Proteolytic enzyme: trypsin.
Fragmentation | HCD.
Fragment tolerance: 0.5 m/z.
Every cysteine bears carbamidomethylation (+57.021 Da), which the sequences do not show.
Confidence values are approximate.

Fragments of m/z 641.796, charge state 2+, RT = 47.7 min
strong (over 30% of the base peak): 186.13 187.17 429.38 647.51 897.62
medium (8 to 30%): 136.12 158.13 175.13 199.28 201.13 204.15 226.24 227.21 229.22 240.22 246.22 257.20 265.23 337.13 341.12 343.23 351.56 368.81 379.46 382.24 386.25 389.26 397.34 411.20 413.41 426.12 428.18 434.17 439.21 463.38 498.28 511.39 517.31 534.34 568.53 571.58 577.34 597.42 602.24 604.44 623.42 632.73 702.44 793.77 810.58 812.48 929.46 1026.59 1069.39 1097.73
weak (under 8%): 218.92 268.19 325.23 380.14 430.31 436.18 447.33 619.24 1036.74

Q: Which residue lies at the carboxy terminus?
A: Arginine, symbol R.

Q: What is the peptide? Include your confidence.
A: ANAESYLAQCR, probability 0.99

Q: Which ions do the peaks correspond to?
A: imm Y (136.12), a2 or y1-NH3 (158.13), y1 (175.13), b2 (186.13), a3 (229.22), b3-NH3 (240.22), b3 (257.20), b4 (386.25), y3 (463.38), y4-NH3 (517.31), y4 (534.34), b6-NH3 (619.24), y5 (647.51), y6 (810.58), y7 (897.62), y8 (1026.59), y9 (1097.73)